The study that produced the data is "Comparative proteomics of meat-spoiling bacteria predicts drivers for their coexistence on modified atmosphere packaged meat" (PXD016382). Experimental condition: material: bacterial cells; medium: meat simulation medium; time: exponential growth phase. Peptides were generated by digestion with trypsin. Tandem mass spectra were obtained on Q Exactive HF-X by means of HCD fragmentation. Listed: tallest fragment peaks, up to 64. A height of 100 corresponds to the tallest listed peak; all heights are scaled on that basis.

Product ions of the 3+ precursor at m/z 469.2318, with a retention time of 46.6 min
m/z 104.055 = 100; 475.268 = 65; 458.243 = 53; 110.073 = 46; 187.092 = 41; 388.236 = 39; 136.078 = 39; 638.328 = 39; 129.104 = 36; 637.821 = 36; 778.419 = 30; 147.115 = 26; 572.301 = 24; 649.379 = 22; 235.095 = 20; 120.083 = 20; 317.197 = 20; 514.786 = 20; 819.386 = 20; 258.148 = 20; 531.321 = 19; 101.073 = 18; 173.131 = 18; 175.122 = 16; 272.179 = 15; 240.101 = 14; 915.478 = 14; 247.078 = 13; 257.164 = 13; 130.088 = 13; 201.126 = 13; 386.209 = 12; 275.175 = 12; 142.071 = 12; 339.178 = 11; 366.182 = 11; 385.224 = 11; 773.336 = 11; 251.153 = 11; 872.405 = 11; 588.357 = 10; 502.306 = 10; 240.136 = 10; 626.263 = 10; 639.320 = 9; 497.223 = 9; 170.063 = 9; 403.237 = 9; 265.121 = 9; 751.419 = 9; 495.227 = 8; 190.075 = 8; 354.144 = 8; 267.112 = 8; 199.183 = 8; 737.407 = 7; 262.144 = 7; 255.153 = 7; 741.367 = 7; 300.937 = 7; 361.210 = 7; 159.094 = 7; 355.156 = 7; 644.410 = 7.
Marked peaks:
| m/z | ion |
|---|---|
| 147.115 | y1 +K |
| 275.175 | y2 +Q |
| 403.237 | y3 +Q |
| 502.306 | y4 +V |
| 649.379 | y5 +F |
| 778.419 | y6 +E |
| 915.478 | y7 +H |
| 458.243 | y7++ |
| 514.786 | y8++ +L |
| 572.301 | y9++ +D |
| 637.821 | y10++ +M |
| 129.104 | y1-H2O |
| 130.088 | y1-NH3 |
| 257.164 | y2-H2O |
| 258.148 | y2-NH3 |
| 385.224 | y3-H2O |
| 386.209 | y3-NH3 |
| 235.095 | a2 |
| 247.078 | internal MD |
| 251.153 | internal LH |
| 267.112 | internal HE |
| 366.182 | internal DLH |
| 495.227 | internal DLHE |
| 497.223 | internal MDLH |
| 101.073 | immonium Q |
| 104.055 | immonium M |
| 110.073 | immonium H |
| 120.083 | immonium F |
| 638.328 | y10++ M+1 |
Likeliest peptide: MMDLHEFVQQK (near certain)
Mods: none | Monoisotopic mass: 1404.6530 Da | Backbone bonds with an ion: 10 of 10 | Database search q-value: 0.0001 | Observed mass: 1404.674 Da
Looks chimeric with: GIHSFYNLSAAAR, charge 3, m/z 469.58; its peaks: y1 175.122, y3 317.197, y4 388.236, y5 475.268, y6 588.357, b7 819.386